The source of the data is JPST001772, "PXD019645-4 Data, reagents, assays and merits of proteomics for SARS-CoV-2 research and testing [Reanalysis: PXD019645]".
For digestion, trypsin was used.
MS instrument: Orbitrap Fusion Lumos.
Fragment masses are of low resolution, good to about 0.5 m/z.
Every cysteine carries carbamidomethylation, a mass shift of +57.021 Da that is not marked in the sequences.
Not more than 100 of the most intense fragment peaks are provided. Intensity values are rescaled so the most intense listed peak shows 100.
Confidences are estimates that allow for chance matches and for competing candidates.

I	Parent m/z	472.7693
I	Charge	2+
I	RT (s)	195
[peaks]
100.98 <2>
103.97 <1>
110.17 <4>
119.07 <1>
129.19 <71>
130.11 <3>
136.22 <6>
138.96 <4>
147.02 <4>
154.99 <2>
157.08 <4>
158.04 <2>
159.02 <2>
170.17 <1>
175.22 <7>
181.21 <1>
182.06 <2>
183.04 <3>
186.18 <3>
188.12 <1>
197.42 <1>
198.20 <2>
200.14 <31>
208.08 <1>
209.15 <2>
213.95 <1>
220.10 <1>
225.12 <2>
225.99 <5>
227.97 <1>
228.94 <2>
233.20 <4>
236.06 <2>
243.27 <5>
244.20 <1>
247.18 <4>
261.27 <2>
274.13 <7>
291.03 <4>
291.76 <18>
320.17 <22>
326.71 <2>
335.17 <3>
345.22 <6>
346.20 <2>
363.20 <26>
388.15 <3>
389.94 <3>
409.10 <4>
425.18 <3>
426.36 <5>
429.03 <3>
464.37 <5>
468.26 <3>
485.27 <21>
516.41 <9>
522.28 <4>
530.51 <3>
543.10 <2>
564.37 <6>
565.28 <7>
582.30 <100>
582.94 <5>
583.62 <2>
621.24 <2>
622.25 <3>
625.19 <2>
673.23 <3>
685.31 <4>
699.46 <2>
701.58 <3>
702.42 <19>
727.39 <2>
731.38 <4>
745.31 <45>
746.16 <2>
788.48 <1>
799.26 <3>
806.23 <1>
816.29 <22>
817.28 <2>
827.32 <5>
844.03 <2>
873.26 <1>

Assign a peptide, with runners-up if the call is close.
AKYPPVNR
Reliability: 0.98

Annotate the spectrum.
* 582.30 = y5
* 745.31 = y6
* 200.14 = b2
* 363.20 = b3
* 320.17 = b6-NH3++ or b6-H2O++
* 485.27 = y4
* 291.76 = y5++
* 565.28 = y5-NH3
* 175.22 = y1
* 345.22 = b3-H2O
* 157.08 = y1-H2O
* 335.17 = a3
* 388.15 = y3
* 183.04 = b2-NH3
* 468.26 = y4-NH3
* 182.06 = b2-H2O
* 727.39 = y6-H2O
* 746.16 = y6 iso1

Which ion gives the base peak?
You are looking at y5 at m/z 582.30, which corresponds to the last 5 residues (PPVNR), charge 1+.

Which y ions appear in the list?
y1, y3, y4, y5 and y6.

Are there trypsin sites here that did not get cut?
The chain stayed uncut after K2, which makes 1.